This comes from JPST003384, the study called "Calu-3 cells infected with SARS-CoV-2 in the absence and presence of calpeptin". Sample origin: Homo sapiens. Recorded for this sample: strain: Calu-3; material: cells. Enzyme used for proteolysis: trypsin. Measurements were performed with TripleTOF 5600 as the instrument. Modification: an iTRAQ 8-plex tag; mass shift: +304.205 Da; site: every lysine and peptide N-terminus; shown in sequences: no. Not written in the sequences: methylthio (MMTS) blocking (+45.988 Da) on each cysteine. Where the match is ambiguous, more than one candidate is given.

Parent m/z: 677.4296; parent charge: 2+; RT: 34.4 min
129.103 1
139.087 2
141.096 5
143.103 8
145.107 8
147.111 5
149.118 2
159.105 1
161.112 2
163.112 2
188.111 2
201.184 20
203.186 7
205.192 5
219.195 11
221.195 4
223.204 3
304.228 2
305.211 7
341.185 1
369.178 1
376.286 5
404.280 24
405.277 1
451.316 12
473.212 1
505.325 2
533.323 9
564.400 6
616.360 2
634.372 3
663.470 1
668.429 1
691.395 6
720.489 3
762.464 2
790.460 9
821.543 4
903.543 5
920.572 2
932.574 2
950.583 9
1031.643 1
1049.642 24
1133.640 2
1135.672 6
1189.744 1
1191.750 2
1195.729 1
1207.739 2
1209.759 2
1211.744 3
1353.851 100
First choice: VETGVLK
Estimated probability: 0.90
Mods: only the fixed ones
Calculated mass: 1352.8489 Da
Matched intensity: 60%
Cleavages seen: 6 of 6
Peak labels: 451.316 is y1, 564.400 is y2, 663.470 is y3, 720.489 is y4, 821.543 is y5, 950.583 is y6, 404.280 is b1, 533.323 is b2, 634.372 is b3, 691.395 is b4, 790.460 is b5, 903.543 is b6, 932.574 is y6-H2O, 616.360 is b3-H2O, 376.286 is a1, 505.325 is a2, 762.464 is a5, 668.429 is p-H2O^2, 1353.851 is p, 305.211 is intact tag